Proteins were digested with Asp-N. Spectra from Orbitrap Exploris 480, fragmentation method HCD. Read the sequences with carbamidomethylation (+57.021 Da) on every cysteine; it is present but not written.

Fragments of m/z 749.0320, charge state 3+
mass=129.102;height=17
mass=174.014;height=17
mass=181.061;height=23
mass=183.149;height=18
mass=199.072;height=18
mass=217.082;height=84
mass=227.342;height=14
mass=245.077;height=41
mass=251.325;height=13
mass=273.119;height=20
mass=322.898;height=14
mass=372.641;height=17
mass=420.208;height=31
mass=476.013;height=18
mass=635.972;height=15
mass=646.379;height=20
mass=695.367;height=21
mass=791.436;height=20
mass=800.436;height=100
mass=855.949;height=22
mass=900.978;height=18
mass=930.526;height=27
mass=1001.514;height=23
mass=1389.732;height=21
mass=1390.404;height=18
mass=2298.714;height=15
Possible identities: {"DESNAEPLSEDKGNLLLTGDK": "90%"}
Modified residues: none | Mass error: -0.7 ppm | Bonds covered: 6 of 20 | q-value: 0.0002 | Observed mass: 2244.074 Da
Marked peaks:
  420.208 y4
  646.379 y6
  930.526 y9
  1389.732 y13
  695.367 y13++
  800.436 y15++
  245.077 b2
  129.102 y1-H2O
  791.436 y15-H2O++
  855.949 y16-H2O++
  217.082 a2
  273.119 internal SNA